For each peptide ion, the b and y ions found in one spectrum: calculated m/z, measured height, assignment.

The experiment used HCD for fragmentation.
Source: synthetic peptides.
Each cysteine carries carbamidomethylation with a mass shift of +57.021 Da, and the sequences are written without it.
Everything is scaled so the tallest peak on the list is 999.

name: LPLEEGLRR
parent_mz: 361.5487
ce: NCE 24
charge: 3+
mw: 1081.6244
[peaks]
175.119 13 "y1"
211.144 32 "b2"
251.166 18 "y4^2"
315.688 21 "y5^2"
380.209 72 "y6^2"
436.751 344 "y7^2"
485.277 999 "y8^2"
501.326 3 "y4"
630.368 2 "y5"
759.411 3 "y6"

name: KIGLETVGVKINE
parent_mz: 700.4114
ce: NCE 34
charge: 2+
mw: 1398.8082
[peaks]
148.060 162 "y1"
242.186 229 "b2"
262.103 584 "y2"
299.208 67 "b3"
371.229 21 "b7^2"
375.187 149 "y3"
412.292 99 "b4"
503.282 523 "y4"
541.334 156 "b5"
569.863 321 "b11^2"
602.351 70 "y5"
626.885 141 "b12^2"
642.382 134 "b6"
659.372 312 "y6"
741.451 237 "b7"
758.441 109 "y7"
798.472 221 "b8"
859.488 140 "y8"
897.540 999 "b9"
988.531 123 "y9"
1025.635 224 "b10"
1101.615 20 "y10"
1138.719 85 "b11"
1158.636 270 "y11"
1271.721 78 "y12"

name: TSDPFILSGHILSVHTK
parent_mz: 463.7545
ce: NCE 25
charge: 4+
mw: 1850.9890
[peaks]
147.113 29 "y1"
189.087 61 "b2"
248.160 49 "y2"
304.114 63 "b3"
385.219 26 "y3"
397.900 101 "y11^3"
401.167 107 "b4"
435.594 17 "y12^3"
467.777 77 "y8^2"
484.288 10 "y4"
496.288 125 "y9^2"
516.968 212 "y14^3"
539.804 577 "y10^2"
548.235 437 "b5"
555.310 60 "y15^3"
571.320 91 "y5"
596.346 999 "y11^2"
652.888 214 "y12^2"
661.319 156 "b6"
684.404 128 "y6"
726.422 69 "y13^2"
774.948 36 "y14^2"
797.488 67 "y7"
934.547 8 "y8"
1078.600 9 "y10"

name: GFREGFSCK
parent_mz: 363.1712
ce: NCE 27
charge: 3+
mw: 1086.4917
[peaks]
147.113 221 "y1"
181.103 39 "b3^2"
197.591 59 "y3^2"
205.097 55 "b2"
245.624 40 "b4^2"
271.126 78 "y4^2"
274.135 11 "b5^2"
307.143 286 "y2"
361.198 125 "b3"
394.175 999 "y3"
442.208 794 "y7^2"
490.241 158 "b4"
515.742 206 "y8^2"
541.244 181 "y4"
547.262 280 "b5"
598.265 93 "y5"
694.331 30 "b6"
727.308 20 "y6"
781.363 11 "b7"

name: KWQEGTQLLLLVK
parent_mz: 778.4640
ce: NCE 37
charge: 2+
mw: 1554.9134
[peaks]
147.113 910 "y1"
246.181 864 "y2"
315.182 247 "b2"
359.265 479 "y3"
365.680 32 "b6^2"
429.709 137 "b7^2"
443.240 244 "b3"
472.349 484 "y4"
486.251 329 "b8^2"
542.793 99 "b9^2"
572.283 114 "b4"
585.433 246 "y5"
599.335 33 "b10^2"
629.304 70 "b5"
698.517 138 "y6"
730.352 145 "b6"
826.576 53 "y7"
858.410 621 "b7"
971.495 999 "b8"
984.645 250 "y9"
1084.579 859 "b9"
1113.688 260 "y10"
1197.663 502 "b10"
1241.746 259 "y11"
1310.747 114 "b11"
1427.826 113 "y12"

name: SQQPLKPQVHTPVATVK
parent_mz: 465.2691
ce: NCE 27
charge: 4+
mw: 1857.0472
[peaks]
147.113 137 "y1"
216.098 602 "b2"
246.181 43 "y2"
307.697 200 "y6^2"
344.156 120 "b3"
347.229 30 "y3"
358.221 46 "y7^2"
381.880 12 "b10^3"
392.896 26 "y11^3"
415.563 11 "b11^3"
418.266 76 "y4"
426.751 42 "y8^2"
435.594 14 "y12^3"
441.209 12 "b4"
454.253 8 "b8^2"
473.289 11 "y13^3"
476.285 9 "y9^2"
480.937 4 "b13^3"
505.640 999 "y14^3"
517.334 40 "y5"
548.326 31 "y15^3"
554.293 17 "b5"
571.321 30 "b16^3"
572.317 32 "b10^2"
588.840 379 "y11^2"
591.012 10 "y16^3"
614.387 424 "y6"
622.841 32 "b11^2"
652.888 127 "y12^2"
682.388 43 "b6"
709.430 56 "y13^2"
715.435 102 "y7"
720.902 8 "b13^2"
756.420 11 "b14^2"
757.956 45 "y14^2"
852.494 36 "y8"
951.562 12 "y9"
1006.568 14 "b9"
1176.674 8 "y11"

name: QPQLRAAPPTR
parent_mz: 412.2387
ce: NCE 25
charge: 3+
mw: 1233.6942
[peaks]
175.119 100 "y1"
226.119 11 "b2"
235.640 330 "y4^2"
276.167 10 "y2"
312.185 6 "b5^2"
373.219 330 "y3"
384.727 246 "y7^2"
441.269 293 "y8^2"
470.272 999 "y4"
505.299 332 "y9^2"
530.799 13 "b10^2"
541.309 68 "y5"
553.825 97 "y10^2"
612.346 64 "y6"

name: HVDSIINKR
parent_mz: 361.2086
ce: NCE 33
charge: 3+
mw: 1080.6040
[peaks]
175.119 999 "y1"
237.135 186 "b2"
303.214 159 "y2"
352.162 187 "b3"
417.257 633 "y3"
423.246 51 "y7^2"
439.194 364 "b4"
530.341 429 "y4"
552.278 160 "b5"
643.425 49 "y5"
845.484 33 "y7"

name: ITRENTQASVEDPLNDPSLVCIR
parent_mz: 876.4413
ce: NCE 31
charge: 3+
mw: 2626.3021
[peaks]
175.119 71 "y1"
215.139 21 "b2"
288.203 33 "y2"
358.190 11 "b6^2"
371.240 16 "b3"
422.220 36 "b7^2"
422.739 138 "y7^2"
448.234 190 "y3"
457.738 32 "b8^2"
500.283 17 "b4"
501.254 42 "b9^2"
547.302 119 "y4"
550.788 6 "b10^2"
614.326 33 "b5"
615.310 21 "b11^2"
642.342 162 "y11^2"
660.386 64 "y5"
672.823 25 "b12^2"
699.856 12 "y12^2"
715.373 46 "b6"
721.350 23 "b13^2"
747.418 82 "y6"
777.892 6 "b14^2"
843.432 106 "b7"
844.471 999 "y7"
892.946 8 "y16^2"
914.469 137 "b8"
959.498 160 "y8"
984.469 41 "b18^2"
1001.501 128 "b9"
1073.541 259 "y9"
1100.569 81 "b10"
1186.625 60 "y10"
1229.612 114 "b11"
1283.678 192 "y11"
1344.639 335 "b12"
1398.705 46 "y12"
1527.747 37 "y13"
1554.776 12 "b14"
1783.846 20 "b16"

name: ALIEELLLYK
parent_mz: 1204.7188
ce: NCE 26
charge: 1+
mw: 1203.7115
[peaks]
423.260 74 "y3"
536.344 170 "y4"
556.298 221 "b5"
649.428 106 "y5"
669.382 588 "b6"
782.466 999 "b7"
895.550 494 "b8"
1058.613 245 "b9"

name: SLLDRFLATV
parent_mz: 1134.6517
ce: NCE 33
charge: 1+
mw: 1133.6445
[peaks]
201.123 209 "b2"
314.207 118 "b3"
585.336 464 "b5"
706.425 999 "y6"
916.525 127 "b8"
934.536 140 "y8"
1017.573 180 "b9"

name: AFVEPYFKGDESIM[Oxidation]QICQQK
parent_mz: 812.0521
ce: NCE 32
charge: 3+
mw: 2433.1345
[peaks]
147.113 58 "y1"
219.113 999 "b2"
275.171 59 "y2"
318.181 376 "b3"
403.230 32 "y3"
447.224 124 "b4"
476.223 81 "y7^2"
563.261 404 "y4"
676.345 189 "y5"
790.874 57 "y13^2"
804.403 174 "y6"
864.408 66 "y14^2"
945.940 57 "y15^2"
951.439 227 "y7"
994.466 470 "y16^2"
1058.988 61 "y17^2"
1064.523 32 "y8"
1108.522 59 "y18^2"
1151.555 27 "y9"
1280.597 25 "y10"
1452.646 70 "y12"

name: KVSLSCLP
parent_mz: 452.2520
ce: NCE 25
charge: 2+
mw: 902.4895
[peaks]
116.071 999 "y1"
228.171 10 "b2"
229.155 78 "y2"
338.178 28 "b6^2"
428.287 45 "b4"
515.319 51 "b5"
675.349 520 "b6"
788.433 678 "b7"

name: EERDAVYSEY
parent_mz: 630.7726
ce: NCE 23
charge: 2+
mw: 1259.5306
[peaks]
182.081 678 "y1"
259.092 13 "b2"
311.124 201 "y2"
350.667 17 "b6^2"
398.156 302 "y3"
415.194 20 "b3"
432.198 72 "b7^2"
475.714 136 "b8^2"
530.221 14 "b4"
540.236 177 "b9^2"
561.219 267 "y4"
601.258 89 "b5"
660.288 18 "y5"
700.326 886 "b6"
863.389 999 "b7"
950.421 664 "b8"
1002.453 28 "y8"
1079.464 931 "b9"